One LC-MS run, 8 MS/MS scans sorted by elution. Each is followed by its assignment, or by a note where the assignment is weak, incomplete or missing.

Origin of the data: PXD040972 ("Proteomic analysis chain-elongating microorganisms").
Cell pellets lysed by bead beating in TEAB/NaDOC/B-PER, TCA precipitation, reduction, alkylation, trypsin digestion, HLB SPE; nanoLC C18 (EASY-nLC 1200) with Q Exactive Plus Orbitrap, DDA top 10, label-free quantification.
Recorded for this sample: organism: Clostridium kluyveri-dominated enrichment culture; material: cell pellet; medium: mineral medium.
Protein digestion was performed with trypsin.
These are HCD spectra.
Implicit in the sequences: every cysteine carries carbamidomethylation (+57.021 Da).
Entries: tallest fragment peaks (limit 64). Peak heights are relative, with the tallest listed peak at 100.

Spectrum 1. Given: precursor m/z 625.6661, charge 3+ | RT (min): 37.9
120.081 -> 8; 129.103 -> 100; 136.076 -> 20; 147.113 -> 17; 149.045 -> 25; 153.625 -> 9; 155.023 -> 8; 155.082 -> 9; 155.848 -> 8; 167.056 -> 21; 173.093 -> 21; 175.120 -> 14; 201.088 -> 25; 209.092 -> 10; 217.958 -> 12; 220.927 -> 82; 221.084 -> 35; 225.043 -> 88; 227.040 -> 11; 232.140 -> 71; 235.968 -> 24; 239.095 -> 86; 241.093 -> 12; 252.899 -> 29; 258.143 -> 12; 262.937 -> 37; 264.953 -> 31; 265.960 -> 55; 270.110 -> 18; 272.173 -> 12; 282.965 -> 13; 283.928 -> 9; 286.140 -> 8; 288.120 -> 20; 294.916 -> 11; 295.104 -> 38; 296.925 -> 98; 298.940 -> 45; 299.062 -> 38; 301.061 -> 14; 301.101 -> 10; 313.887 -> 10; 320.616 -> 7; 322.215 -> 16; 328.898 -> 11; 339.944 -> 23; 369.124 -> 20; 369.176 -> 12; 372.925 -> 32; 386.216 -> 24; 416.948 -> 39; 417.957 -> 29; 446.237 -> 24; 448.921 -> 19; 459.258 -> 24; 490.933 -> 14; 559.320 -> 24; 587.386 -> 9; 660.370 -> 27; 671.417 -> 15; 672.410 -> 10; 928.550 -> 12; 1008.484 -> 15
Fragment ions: y1+ +R = 175.120, y2+ +G = 232.140, y4+ +VN[Deamidated] = 446.237, y5+ +I = 559.320, y6+ +T = 660.370, b2+ +AE = 201.088, b3+ +S = 288.120, b5++ +VK = 258.143, b3-H2O+ = 270.110, b4-H2O+ = 369.176, a2+ = 173.093
Putative IDs:
- AESVKIDKENTTIVN[Deamidated]GR (0.98)
Theoretical neutral mass: 1873.9745 Da
Intensity explained: 16%
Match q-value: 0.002
Order taken from the database: A1-E2, V4-K5, I6-T11, V14-N15

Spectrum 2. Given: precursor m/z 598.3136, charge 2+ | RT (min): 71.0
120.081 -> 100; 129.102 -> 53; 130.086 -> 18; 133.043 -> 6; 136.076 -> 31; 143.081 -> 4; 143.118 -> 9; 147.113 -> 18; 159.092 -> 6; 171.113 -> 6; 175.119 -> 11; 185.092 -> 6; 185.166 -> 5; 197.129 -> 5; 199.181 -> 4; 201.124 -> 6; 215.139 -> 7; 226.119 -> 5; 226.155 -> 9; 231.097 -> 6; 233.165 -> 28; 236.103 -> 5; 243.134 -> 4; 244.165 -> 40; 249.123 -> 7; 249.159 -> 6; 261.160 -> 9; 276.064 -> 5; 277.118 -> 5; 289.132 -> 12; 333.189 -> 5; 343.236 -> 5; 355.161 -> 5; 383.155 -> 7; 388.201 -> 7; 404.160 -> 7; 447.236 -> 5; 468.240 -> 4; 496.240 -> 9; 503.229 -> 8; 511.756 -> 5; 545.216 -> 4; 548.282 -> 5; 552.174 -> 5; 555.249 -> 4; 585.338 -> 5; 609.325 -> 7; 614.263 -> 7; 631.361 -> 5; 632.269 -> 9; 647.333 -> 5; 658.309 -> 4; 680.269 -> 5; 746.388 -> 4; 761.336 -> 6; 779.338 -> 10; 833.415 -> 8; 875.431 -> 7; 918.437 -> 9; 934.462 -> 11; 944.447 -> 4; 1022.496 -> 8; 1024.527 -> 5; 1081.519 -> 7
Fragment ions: y1+ +K = 147.113, y2+ +W = 333.189, y3+ +N = 447.236, y7+ = 833.415, y8+ +T = 934.462, y9+ +F = 1081.519, b2+ +IF = 261.160, b6+ = 647.333, y1-H2O+ = 129.102, y1-NH3+ = 130.086, a2+ = 233.165, imm. F = 120.081, imm. W = 159.092
Putative IDs:
- IFTGEVTNWK via the M+1 peak (0.99)
Theoretical neutral mass: 1193.6081 Da
Intensity explained: 42%
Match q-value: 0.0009
Order taken from the database: G4-V6

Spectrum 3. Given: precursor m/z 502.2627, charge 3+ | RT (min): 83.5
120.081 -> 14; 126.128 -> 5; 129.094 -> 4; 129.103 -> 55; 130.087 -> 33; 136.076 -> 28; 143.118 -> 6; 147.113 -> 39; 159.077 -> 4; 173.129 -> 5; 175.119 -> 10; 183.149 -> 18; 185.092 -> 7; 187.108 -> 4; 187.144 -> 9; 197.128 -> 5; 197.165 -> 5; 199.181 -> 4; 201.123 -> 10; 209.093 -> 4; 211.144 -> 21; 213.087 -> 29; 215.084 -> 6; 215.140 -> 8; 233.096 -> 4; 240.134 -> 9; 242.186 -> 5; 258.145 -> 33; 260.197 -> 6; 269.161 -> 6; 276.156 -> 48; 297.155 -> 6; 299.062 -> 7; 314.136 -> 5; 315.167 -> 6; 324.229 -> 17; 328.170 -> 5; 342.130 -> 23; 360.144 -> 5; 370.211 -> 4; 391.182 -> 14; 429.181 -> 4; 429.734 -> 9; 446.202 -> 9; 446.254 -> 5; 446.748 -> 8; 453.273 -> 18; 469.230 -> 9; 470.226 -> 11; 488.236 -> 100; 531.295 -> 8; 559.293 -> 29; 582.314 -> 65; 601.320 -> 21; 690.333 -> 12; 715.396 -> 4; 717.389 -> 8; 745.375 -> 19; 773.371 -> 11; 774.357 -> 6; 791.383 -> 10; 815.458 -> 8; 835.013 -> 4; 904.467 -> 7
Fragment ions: none
Putative IDs: unidentified

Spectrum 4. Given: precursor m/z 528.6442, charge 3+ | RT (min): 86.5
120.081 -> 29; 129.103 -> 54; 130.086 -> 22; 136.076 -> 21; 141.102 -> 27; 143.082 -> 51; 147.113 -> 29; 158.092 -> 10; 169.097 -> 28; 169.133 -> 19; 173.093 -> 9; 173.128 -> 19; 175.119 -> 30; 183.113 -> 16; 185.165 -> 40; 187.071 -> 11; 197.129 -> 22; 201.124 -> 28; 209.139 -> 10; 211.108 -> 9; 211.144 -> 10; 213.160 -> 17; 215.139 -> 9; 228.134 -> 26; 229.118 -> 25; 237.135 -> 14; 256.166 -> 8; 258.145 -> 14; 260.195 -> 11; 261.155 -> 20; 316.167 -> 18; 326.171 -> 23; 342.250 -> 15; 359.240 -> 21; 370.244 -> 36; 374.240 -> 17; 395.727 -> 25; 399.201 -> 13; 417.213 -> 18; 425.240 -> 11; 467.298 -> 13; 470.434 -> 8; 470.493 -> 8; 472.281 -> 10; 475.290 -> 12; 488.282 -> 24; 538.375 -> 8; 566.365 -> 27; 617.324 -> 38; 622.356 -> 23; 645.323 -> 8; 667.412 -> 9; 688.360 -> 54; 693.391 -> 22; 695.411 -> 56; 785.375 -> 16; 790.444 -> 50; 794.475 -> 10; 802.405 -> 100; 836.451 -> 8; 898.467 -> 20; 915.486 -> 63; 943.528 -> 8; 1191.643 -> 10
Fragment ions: y1+ +K = 147.113, y2+ +N = 261.155, y3+ +L = 374.240, y4+ +T = 475.290, y5+ +F = 622.356, y6+ +A = 693.391, y7+ +P = 790.444, y7++ = 395.727, b4+ = 370.244, b5+ +P = 467.298, b6+ +V = 566.365, b7+ +E = 695.411, b8+ +V = 794.475, y1-H2O+ = 129.103, y1-NH3+ = 130.086, b2-NH3+ = 183.113, b3-H2O++ = 120.081, a4+ = 342.250, a7+ = 667.412, int(PAF) = 316.167, int(PVE) = 326.171, int(PAFT) = 417.213, int(PVEV) = 425.240
Putative IDs:
- KAGIPVEVPAFTLNK (0.99)
Theoretical neutral mass: 1582.9083 Da
Intensity explained: 38%
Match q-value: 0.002
Order taken from the database: K1-I4

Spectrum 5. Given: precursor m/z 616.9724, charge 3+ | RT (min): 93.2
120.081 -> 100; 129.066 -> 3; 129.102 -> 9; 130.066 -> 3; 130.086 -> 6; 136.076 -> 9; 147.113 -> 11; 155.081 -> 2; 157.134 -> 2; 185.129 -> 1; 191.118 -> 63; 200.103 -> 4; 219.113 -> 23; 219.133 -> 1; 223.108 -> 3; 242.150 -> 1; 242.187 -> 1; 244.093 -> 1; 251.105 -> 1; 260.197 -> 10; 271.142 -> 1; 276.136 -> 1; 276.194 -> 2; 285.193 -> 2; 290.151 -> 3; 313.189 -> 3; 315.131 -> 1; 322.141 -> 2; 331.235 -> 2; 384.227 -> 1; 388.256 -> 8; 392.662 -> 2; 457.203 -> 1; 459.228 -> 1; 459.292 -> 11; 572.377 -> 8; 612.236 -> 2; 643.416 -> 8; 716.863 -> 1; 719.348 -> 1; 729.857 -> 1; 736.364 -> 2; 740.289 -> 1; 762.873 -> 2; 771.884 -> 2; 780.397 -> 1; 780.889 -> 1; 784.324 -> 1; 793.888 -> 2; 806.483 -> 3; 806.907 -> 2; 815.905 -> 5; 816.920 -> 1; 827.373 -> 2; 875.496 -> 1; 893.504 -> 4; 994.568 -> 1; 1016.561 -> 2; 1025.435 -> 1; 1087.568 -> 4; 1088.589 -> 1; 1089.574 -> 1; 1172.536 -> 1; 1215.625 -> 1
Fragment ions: y1+ +K = 147.113, y2+ +L = 260.197, y3+ +A = 331.235, y4+ +G = 388.256, y5+ +A = 459.292, y6+ +L = 572.377, y7+ +A = 643.416, y8+ +Y = 806.483, y9+ +S = 893.504, y10+ +T = 994.568, y16++ = 780.397, y17++ +A = 815.905, b2+ +AF = 219.113, b3+ +A = 290.151, b8+ = 784.324, y1-H2O+ = 129.102, y1-NH3+ = 130.086, y2-H2O+ = 242.187, y9-H2O+ = 875.496, y16-NH3++ = 771.884, y17-H2O++ = 806.907, b11-H2O+ = 1025.435, a2+ = 191.118, int(AG) = 129.066, int(AL-CO) = 157.134, int(AL) = 185.129, int(QA) = 200.103, int(SY-CO) = 223.108, int(LAG) = 242.150, int(SY) = 251.105, int(FAG) = 276.136, int(ALAG) = 313.189, int(SYA) = 322.141, imm. F = 120.081, imm. Y = 136.076
Putative IDs:
- AFAGADTQATSYALAGALK plus a sodium ion in place of a proton (+21.982 Da), site not determined (0.90)

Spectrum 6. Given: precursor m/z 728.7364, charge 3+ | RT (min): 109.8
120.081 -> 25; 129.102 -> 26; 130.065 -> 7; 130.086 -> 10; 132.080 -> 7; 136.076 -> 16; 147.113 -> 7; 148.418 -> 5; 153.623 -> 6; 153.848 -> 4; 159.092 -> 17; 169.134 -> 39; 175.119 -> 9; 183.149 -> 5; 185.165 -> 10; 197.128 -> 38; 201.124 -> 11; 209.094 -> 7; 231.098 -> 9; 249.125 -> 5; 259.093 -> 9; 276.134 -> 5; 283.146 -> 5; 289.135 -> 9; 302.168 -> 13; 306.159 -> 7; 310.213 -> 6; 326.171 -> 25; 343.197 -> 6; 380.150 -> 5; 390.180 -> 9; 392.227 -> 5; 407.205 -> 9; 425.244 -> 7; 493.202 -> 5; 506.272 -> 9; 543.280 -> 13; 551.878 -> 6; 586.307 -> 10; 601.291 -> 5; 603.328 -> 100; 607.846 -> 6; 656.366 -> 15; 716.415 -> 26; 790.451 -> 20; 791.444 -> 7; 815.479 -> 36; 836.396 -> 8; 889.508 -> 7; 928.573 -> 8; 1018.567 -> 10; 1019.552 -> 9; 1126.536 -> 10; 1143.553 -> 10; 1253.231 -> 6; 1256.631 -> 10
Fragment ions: y1+ +R = 175.119, y3+ +MT = 407.205, y4+ +V = 506.272, y5+ +P = 603.328, y5++ = 302.168, y6+ +I = 716.415, y7+ +V = 815.479, y8+ +I = 928.573, b2+ +EE = 259.093, b11+ = 1143.553, b12+ +L = 1256.631, b15++ +IVI = 791.444, b17++ +PV = 889.508, y3-NH3+ = 390.180, y5-NH3+ = 586.307, y19-NH3++ = 1019.552, b11-NH3+ = 1126.536, a2+ = 231.098, int(PV-CO) = 169.134, int(PV) = 197.128, int(LS) = 201.124, int(VIP) = 310.213
Putative IDs:
- EELSGALKAD[Methyl]DLIVIPVMTR (0.10)
- EELSGALKADD[Methyl]LIVIPVMTR (0.10)
- EELSGALK[Methyl]ADDLIVIPVMTR (0.05)
- something unlisted (0.75)

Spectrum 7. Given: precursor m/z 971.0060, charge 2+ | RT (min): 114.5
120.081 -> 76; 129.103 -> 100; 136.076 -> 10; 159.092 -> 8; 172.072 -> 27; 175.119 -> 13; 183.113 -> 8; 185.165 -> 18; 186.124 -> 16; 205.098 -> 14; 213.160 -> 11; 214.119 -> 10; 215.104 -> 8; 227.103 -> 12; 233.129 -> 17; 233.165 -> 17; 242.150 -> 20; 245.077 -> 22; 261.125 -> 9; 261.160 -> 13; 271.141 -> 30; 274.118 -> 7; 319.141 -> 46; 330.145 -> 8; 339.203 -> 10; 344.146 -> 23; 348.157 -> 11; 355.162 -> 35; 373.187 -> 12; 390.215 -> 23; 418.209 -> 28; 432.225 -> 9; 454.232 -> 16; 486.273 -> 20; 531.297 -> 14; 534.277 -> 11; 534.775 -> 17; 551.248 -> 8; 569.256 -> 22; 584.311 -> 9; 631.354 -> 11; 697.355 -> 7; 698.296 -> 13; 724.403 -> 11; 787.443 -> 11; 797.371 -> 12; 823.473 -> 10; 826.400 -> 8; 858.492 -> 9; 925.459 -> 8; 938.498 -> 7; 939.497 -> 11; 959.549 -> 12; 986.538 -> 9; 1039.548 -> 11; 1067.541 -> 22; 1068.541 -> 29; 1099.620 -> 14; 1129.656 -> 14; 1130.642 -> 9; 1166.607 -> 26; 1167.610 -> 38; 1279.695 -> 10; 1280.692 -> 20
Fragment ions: y9+ = 959.549, y11+ +GL = 1129.656, y1-H2O+ = 129.103, imm. F = 120.081, imm. Y = 136.076
Putative IDs:
- TSPYSFQGLGTEGLELLK via the M+1 peak (0.60)
- something unlisted (0.40)

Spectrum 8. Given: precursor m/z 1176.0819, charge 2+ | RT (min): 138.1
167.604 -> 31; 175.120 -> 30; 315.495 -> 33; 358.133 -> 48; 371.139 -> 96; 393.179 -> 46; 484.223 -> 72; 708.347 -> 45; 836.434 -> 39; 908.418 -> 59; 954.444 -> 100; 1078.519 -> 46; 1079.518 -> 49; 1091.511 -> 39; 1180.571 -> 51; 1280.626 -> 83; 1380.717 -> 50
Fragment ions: y3+ +MDK = 393.179, y6+ +ALM = 708.347, y8+ +AE = 908.418, y10+ +GI = 1078.519, y12+ +TT = 1280.626, b9-NH3+ = 954.444, int(QDN) = 358.133, y10+ 13C = 1079.518
Putative IDs:
- CAVGIQDNLVTTGIAEALMMDK via the M+1 peak (0.60)
- something unlisted (0.40)